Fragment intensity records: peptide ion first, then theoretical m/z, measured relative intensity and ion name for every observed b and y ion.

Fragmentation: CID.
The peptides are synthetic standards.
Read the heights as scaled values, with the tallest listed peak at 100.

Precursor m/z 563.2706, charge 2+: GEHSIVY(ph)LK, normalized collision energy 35
260.197 6 y2
262.627 4 b5^2
324.130 12 b3
358.193 1 y5^2
411.162 12 b4
470.239 100 y7^2
490.218 2 b8^2
503.227 18 y3
524.246 20 b5
534.760 68 y8^2
602.295 34 y4
623.315 13 b6
715.379 25 y5
802.411 56 y6
866.344 11 b7
939.470 5 y7
979.428 16 b8

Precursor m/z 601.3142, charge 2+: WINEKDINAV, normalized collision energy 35
189.123 5 y2
300.171 18 b2
303.166 6 y3
414.214 9 b3
416.250 1 y4
450.235 1 b7^2
507.256 10 b8^2
508.275 3 y9^2
531.277 1 y5
543.256 100 b4
659.372 6 y6
671.351 5 b5
786.378 5 b6
788.415 6 y7
899.462 16 b7
902.458 59 y8
1013.505 15 b8
1015.542 2 y9
1084.542 5 b9

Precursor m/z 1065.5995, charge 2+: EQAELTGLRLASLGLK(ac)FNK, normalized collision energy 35
329.146 1 b3
408.224 25 y3
458.188 1 b4
510.298 2 y9^2
556.309 1 b10^2
566.840 2 y10^2
571.272 3 b5
578.330 37 y4
635.344 2 b12^2
644.890 1 y11^2
672.320 2 b6
691.414 10 y5
691.886 3 b13^2
701.432 2 y12^2
720.396 4 b14^2
729.341 9 b7
729.943 6 y13^2
748.435 68 y6
780.467 10 y14^2
837.009 36 y15^2
842.425 7 b8
861.519 29 y7
861.991 6 b16^2
901.530 21 y16^2
935.525 6 b17^2
937.049 24 y17^2
948.551 65 y8
992.547 25 b18^2
998.527 28 b9
1001.078 35 y18^2
1019.588 27 y9
1111.611 23 b10
1132.672 21 y10
1182.648 87 b11
1269.680 36 b12
1288.774 32 y11
1382.764 100 b13
1401.858 10 y12
1439.785 23 b14
1458.879 40 y13
1552.869 63 b15
1559.927 37 y14
1673.011 10 y15
1722.975 65 b16
1802.053 5 y16
1870.043 36 b17
1873.091 5 y17
1984.086 6 b18

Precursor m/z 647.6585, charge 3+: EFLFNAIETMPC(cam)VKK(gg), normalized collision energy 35
261.156 1 y1
277.118 3 b2
373.205 38 y5^2
389.251 4 y2
390.202 1 b3
438.725 6 y6^2
488.319 1 y3
489.249 8 y7^2
553.770 16 y8^2
610.312 23 y9^2
702.852 100 y11^2
745.403 38 y5
832.929 19 y13^2
876.443 4 y6
977.491 5 y7
1065.525 1 b9
1106.533 3 y8

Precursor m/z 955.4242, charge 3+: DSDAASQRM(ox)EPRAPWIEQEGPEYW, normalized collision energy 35
368.160 9 y2
460.167 1 b5
594.256 9 y4
651.277 16 y5
680.799 8 b12^2
716.318 21 b13^2
764.844 3 b14^2
780.320 10 y6
831.359 3 b8
857.884 26 b15^2
879.418 10 y14^2
908.378 14 y7
914.426 65 b16^2
943.939 4 y15^2
978.947 37 b17^2
1017.457 1 y16^2
1037.421 16 y8
1042.976 45 b18^2
1095.507 3 y17^2
1107.437 100 b10
1136.008 56 b20^2
1150.505 9 y9
1159.537 2 y18^2
1184.535 2 b21^2
1203.053 11 y19^2
1204.490 2 b11
1238.571 9 y20^2
1249.056 91 b22^2
1274.090 5 y21^2
1330.588 65 b23^2
1331.603 15 y22^2
1433.637 6 y11

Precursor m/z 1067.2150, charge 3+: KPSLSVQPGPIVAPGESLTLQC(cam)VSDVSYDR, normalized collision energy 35
426.271 1 b4
453.209 12 y3
513.303 1 b5
540.241 61 y4
552.824 2 b11^2
602.358 6 b12^2
612.372 19 b6
614.767 3 y10^2
637.877 9 b13^2
639.310 23 y5
671.309 2 y11^2
721.833 1 y12^2
740.430 42 b7
754.337 31 y6
778.375 3 y13^2
779.435 6 b16^2
822.951 6 b17^2
837.483 2 b8
841.369 67 y7
879.493 15 b18^2
886.412 1 y15^2
894.504 6 b9
914.923 2 y16^2
930.017 18 b19^2
940.437 24 y8
963.449 100 y17^2
986.559 29 b20^2
991.557 3 b10
998.968 48 y18^2
1048.502 8 y19^2
1050.589 35 b21^2
1100.468 59 y9
1104.641 11 b11
1130.604 22 b22^2
1153.570 5 y21^2
1180.138 45 b23^2
1203.710 30 b12
1223.654 27 b24^2
1228.526 51 y10
1230.607 69 y23^2
1274.747 63 b13
1281.168 27 b25^2
1294.637 7 y24^2
1330.702 82 b26^2
1341.610 22 y11
1371.799 2 b14
1374.218 8 b27^2
1387.687 5 y26^2
1428.821 2 b15
1442.658 28 y12
1444.229 8 y27^2
1455.750 12 b28^2
1487.745 2 y28^2
1513.263 8 b29^2
1555.742 4 y13
1557.864 5 b16
1642.774 5 y14
1644.896 2 b17
1757.980 3 b18
1828.838 1 y16
1859.027 2 b19
1925.891 11 y17
1972.111 3 b20
1996.928 6 y18